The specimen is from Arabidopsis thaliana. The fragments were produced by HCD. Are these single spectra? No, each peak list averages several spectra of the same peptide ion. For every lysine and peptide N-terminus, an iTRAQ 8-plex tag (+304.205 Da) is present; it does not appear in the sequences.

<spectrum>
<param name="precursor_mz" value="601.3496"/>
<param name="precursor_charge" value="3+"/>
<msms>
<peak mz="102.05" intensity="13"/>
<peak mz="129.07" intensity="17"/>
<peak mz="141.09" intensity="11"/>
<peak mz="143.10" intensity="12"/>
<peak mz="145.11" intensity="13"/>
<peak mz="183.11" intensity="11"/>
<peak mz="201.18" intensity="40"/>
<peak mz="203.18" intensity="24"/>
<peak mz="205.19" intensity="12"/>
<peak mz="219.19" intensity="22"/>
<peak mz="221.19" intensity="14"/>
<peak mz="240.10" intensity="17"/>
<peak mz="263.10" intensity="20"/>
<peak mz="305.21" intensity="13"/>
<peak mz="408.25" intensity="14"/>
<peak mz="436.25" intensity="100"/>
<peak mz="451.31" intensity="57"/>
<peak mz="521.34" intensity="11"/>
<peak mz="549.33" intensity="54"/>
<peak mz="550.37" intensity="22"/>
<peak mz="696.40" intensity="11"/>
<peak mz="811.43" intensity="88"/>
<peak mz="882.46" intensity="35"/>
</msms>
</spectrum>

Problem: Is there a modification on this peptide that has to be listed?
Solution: No, none to report.

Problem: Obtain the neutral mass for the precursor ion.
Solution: That works out to 1801.027 Da: (m/z − 1.00728) × 3.

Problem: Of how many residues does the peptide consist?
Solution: It has 10 residues.

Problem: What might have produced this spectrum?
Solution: MIFDAIEQVK, 0.99

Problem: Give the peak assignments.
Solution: {"E immonium": 102.05, "int. FD": 263.10, "whole tag": 305.21, "a1": 408.25, "b1": 436.25, "y1": 451.31, "a2": 521.34, "b2": 549.33, "b3": 696.40, "b4": 811.43, "b5": 882.46}